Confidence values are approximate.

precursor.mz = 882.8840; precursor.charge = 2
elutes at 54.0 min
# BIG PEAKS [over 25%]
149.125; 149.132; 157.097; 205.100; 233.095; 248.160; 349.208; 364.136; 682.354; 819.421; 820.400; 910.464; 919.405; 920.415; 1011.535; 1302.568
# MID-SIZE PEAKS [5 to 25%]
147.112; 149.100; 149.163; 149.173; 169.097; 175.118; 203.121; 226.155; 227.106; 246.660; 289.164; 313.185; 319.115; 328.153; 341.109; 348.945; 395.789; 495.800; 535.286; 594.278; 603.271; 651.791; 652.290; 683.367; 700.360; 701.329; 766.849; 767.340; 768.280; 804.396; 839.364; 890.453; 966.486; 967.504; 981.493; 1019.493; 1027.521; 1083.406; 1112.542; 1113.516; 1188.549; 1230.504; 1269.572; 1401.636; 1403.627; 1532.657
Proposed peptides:
- TMMVN[+0.9840]C[+57.0215]HAHFWTTK | confident, 99%
Calculated mass: 1763.7582 Da; Mass error: -2.7 ppm; Bond coverage: 12 of 13; Precursor neutral mass: 1763.753 Da; Stretches of unproven order: T1-M2
Fragment annotation: {"y1": 147.112, "y2": 248.160, "y3": 349.208, "y4": 535.286, "y5": 682.354, "y6": 819.421, "y7": 890.453, "y8": 1027.521, "y9++": 594.278, "y10": 1302.568, "y10++": 651.791, "y11": 1401.636, "y11++": 701.329, "y12": 1532.657, "y12++": 766.849, "b2": 233.095, "b3": 364.136, "b9": 1083.406, "b10": 1230.504, "a2": 205.100}

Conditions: In terms of species, the sample is from Homo sapiens. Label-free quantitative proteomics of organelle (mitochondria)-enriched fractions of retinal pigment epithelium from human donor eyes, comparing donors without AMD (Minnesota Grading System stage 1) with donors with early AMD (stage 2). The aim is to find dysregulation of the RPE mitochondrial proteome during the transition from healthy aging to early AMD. Sample details: material: retinal pigment epithelium, organelle-enriched fraction; clinical group: early AMD (Minnesota Grading System stage 2). Digestion was done with trypsin. Instrument | Orbitrap Fusion Lumos.